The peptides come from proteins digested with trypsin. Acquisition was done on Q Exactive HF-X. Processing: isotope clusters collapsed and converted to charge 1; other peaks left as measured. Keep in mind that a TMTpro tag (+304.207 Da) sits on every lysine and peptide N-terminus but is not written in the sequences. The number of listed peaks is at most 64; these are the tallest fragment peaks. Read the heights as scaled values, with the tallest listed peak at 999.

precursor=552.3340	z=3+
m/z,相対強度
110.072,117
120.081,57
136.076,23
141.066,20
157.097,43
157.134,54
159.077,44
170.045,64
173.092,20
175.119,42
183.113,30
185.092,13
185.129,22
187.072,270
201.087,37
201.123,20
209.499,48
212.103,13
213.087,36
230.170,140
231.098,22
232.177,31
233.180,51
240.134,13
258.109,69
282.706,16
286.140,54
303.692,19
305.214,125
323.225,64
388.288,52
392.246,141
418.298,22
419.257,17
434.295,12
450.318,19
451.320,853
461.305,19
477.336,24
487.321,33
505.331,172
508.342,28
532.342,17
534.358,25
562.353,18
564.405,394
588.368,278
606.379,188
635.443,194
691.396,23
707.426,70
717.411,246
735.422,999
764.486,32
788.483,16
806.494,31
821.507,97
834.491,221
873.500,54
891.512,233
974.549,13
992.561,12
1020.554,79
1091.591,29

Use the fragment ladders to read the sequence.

A neutral mass of 1653.980 Da follows from the precursor at m/z 552.3340 with charge 3+.

y ions in order from the C-terminus, measured from water plus a proton (19.018):
y1 451.320: +432.302 = K(+304.21)
y2 564.405: +113.085 = L/I
y3 635.443: +71.038 = A
y4 764.486: +129.043 = E
y5 821.507: +57.021 = G
From the end of the y ladder to the whole peptide (MH+): 833.48 = an unread stretch

b-ion ladder, read starting at the N-terminus, from a single proton (1.007):
b1 392.246: +391.239 = S with the terminal +304.21
b2 505.331: +113.085 = L/I
b3 606.379: +101.048 = T
b4 735.422: +129.043 = E
b5 834.491: +99.069 = V
b6 891.512: +57.021 = G
b7 1020.554: +129.042 = E
b8 1091.591: +71.037 = A
Mass difference, last b ion to MH+ minus H2O: 545.39 = a gap that fits K(+304.21) + L/I (order open)

Answer: the peptide is SITEVGEALK, with calculated mass 1653.980 Da. Note that the steps do not separate L from I.

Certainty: 99%
What each peak is:
157.097	internal VG
157.134	internal AL-CO
159.077	internal GE-CO
173.092	internal EA-CO
185.129	internal AL
187.072	internal GE
201.087	internal EA
213.087	internal TE-H2O
231.098	internal TE
258.109	internal GEA
282.706	y2++
286.140	internal EVG
305.214	tag ion
392.246	b1
434.295	y1-NH3
451.320	y1
477.336	a2
487.321	b2-H2O
505.331	b2
564.405	y2
588.368	b3-H2O
606.379	b3
635.443	y3
707.426	a4
717.411	b4-H2O
735.422	b4
764.486	y4
806.494	a5
821.507	y5
834.491	b5
873.500	b6-H2O
891.512	b6
992.561	a7
1020.554	b7
1091.591	b8